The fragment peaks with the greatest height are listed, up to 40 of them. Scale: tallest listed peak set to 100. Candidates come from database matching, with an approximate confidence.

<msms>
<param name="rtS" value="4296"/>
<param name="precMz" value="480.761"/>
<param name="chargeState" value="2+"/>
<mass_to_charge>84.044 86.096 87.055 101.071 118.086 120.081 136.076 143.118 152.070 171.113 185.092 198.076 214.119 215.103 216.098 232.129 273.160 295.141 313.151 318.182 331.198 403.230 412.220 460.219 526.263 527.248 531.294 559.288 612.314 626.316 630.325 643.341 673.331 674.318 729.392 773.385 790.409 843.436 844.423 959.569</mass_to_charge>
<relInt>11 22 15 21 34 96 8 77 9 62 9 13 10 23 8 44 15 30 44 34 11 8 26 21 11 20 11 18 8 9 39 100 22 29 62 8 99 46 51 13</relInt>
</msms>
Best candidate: AVFPSQVNV
Est. probability: 99%
Runners-up: none found
Theoretical neutral mass: 959.5076 Da
Backbone bonds with an ion: 5 of 8
Protein: Zinc finger protein 292 (ZNF292, O60281)
Residues: 1318-1326
Taxon: Homo sapiens
Neutral mass: 959.507 Da
Peak identities: 118.086 y1 +V, 232.129 y2 +N, 331.198 y3 +V, 643.341 y6 +PSQ, 790.409 y7 +F, 171.113 b2 +AV, 318.182 b3 +F, 630.325 b6 +PSQ, 729.392 b7 +V, 843.436 b8 +N, 214.119 y2-H2O, 215.103 y2-NH3, 626.316 y6-NH3, 773.385 y7-NH3, 612.314 b6-H2O, 143.118 a2, 185.092 PS internal, 216.098 SQ internal, 295.141 PSQ-H2O internal, 313.151 PSQ internal, 412.220 PSQV internal, 460.219 FPSQ internal, 526.263 PSQVN internal, 84.044 imm. Q-NH3, 87.055 imm. N, 101.071 imm. Q, 120.081 imm. F

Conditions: The sample derives from Homo sapiens. Prep note: protease digestion skipped. The spectra were recorded on Orbitrap Fusion.